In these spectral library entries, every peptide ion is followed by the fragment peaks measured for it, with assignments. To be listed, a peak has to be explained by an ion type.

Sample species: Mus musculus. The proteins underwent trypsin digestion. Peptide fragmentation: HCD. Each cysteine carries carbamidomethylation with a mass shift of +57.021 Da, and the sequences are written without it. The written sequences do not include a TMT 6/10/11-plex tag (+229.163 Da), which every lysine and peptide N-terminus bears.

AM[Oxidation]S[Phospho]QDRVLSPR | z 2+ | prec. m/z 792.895
158.093 111 y1-NH3
175.119 458 y1
230.171 534 whole tag
255.145 128 y2-NH3
272.173 398 y2
273.212 225 a1
301.208 199 b1
359.207 171 y3
384.245 123 b2-CH4SO
520.287 182 y9-H3PO4 2+
571.356 133 y5
710.429 200 y6-NH3
727.460 359 y6
743.906 999 precursor-H3PO4 2+
Assignment confidence: 0.99

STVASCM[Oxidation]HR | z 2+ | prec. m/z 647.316
110.072 227 immonium H
112.088 27 immonium R-NH3
158.093 38 y1-NH3
175.120 240 y1
230.171 155 whole tag
289.208 32 a1
295.152 47 y2-NH3
312.178 63 y2
317.203 70 b1
390.255 27 a2
418.251 57 b2
489.325 30 a3
517.320 59 b3
588.357 66 b4
615.318 999 precursor-CH4SO 2+
675.388 55 b5
713.317 44 y6-CH4SO
807.423 26 a6
812.384 36 y7-CH4SO
835.420 78 b6
913.433 57 y8-CH4SO
918.458 75 b7-CH4SO
Assignment confidence: 0.99

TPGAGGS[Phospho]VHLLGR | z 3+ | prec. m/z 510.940
110.072 999 immonium H
112.088 50 immonium R-NH3
155.082 91 internal PG
158.093 63 y1-NH3
175.119 174 y1
215.115 122 y2-NH3
223.156 116 internal HL-CO
230.171 180 whole tag
232.141 133 y2
251.151 125 internal HL
298.188 278 y5 2+
303.223 99 a1
331.218 355 b1
345.225 338 y3
410.744 43 y8-H3PO4 2+
458.310 574 y4
474.774 46 y10-H3PO4 2+
478.281 125 precursor-H3PO4 3+
485.293 252 b3
488.266 89 b9-H3PO4 2+
528.336 75 a4
556.332 177 b4
595.369 338 y5
613.353 150 b5
739.394 99 b7-H3PO4
838.463 187 b8-H3PO4
877.501 112 y9-H3PO4
948.538 56 y10-H3PO4
1005.560 112 y11-H3PO4
Assignment confidence: 0.99

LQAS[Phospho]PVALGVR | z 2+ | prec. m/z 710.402
112.088 77 immonium R-NH3
158.093 152 y1-NH3
175.119 400 y1
230.171 998 whole tag
268.166 88 internal PVA
314.183 140 y3-NH3
315.260 301 a1
331.208 92 y3
343.255 385 b1
471.315 343 b2
515.332 138 y5
542.350 104 b3
611.373 465 b4-H3PO4
661.414 999 precursor-H3PO4 2+
780.473 98 y8-H3PO4
851.513 135 y9-H3PO4
878.531 108 b7-H3PO4
979.573 147 y10-H3PO4
Assignment confidence: 0.99